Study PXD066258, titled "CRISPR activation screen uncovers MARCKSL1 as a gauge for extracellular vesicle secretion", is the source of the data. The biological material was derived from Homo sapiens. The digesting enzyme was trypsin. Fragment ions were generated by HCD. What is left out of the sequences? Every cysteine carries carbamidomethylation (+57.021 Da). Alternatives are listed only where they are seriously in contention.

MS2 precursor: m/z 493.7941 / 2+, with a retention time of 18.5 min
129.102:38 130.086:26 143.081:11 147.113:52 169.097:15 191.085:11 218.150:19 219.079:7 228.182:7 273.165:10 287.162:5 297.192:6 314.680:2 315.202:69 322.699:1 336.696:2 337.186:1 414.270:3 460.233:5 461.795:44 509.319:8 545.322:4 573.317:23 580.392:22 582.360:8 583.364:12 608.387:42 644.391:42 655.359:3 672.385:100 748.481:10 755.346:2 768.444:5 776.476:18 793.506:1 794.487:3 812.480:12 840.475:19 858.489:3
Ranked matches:
#1 RVM[+15.9949]GLVPAK [99%]
Modified residues: oxidation on M3 | Intensity explained: 84% | Protein's organism: Homo sapiens
Identified fragments: 129.102 is y1-H2O, 130.086 is y1-NH3, 147.113 is y1, 169.097 is internal PA, 218.150 is y2, 228.182 is a2, 287.162 is b5 2+, 297.192 is y3-H2O, 315.202 is y3, 336.696 is b6 2+, 414.270 is y4, 460.233 is b4, 461.795 is precursor-CH4SO 2+, 509.319 is b5-CH4SO, 545.322 is a5, 573.317 is b5, 608.387 is b6-CH4SO, 644.391 is a6, 655.359 is b6-NH3, 672.385 is b6, 776.476 is b8-CH4SO, 812.480 is a8, 840.475 is b8